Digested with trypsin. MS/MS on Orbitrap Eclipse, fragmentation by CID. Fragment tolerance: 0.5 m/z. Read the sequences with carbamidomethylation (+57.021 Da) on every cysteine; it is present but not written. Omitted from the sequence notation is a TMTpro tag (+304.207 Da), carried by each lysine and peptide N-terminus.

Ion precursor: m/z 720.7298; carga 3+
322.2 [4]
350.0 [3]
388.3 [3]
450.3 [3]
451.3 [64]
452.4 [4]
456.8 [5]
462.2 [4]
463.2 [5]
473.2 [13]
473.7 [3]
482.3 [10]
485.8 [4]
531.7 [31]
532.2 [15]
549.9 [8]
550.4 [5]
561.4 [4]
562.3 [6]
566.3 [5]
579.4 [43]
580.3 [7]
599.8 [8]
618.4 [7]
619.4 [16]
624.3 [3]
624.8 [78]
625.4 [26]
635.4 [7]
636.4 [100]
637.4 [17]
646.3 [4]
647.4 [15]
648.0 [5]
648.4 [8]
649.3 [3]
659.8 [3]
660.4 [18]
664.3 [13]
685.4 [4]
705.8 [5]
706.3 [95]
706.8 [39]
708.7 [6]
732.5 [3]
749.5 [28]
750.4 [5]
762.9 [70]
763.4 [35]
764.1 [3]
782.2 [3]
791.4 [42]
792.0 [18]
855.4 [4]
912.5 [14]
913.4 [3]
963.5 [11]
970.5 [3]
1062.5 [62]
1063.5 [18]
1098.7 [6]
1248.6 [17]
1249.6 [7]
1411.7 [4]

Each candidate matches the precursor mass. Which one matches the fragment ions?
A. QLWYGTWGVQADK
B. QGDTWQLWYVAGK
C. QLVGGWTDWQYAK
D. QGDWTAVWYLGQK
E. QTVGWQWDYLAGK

D
The b and y ions that match come to 4 for A, 3 for B, 2 for C, 15 for D and 6 for E.

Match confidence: very strong
Peak assignments: 451.3 [y1]; 452.4 [y1 iso1]; 456.8 [y5(2+)]; 462.2 [a2]; 473.2 [b2-NH3 or b6-H2O(2+)]; 482.3 [b6(2+)]; 531.7 [b7(2+)]; 549.9 [y6(2+)]; 561.4 [y2-H2O]; 562.3 [y2-NH3]; 579.4 [y2]; 580.3 [y2 iso1]; 599.8 [y7(2+)]; 618.4 [y3-H2O]; 619.4 [y3-NH3]; 624.8 [b8(2+)]; 636.4 [y3]; 637.4 [y3 iso1]; 685.4 [y9(2+)]; 706.3 [b9(2+)]; 732.5 [y4-NH3]; 749.5 [y4]; 750.4 [y4 iso1]; 762.9 [b10(2+)]; 791.4 [b11(2+) or b4]; 912.5 [y5]; 913.4 [y5 iso1]; 963.5 [b6]; 1062.5 [b7]; 1063.5 [b7 iso1]; 1098.7 [y6]; 1248.6 [b8]; 1249.6 [b8 iso1]; 1411.7 [b9]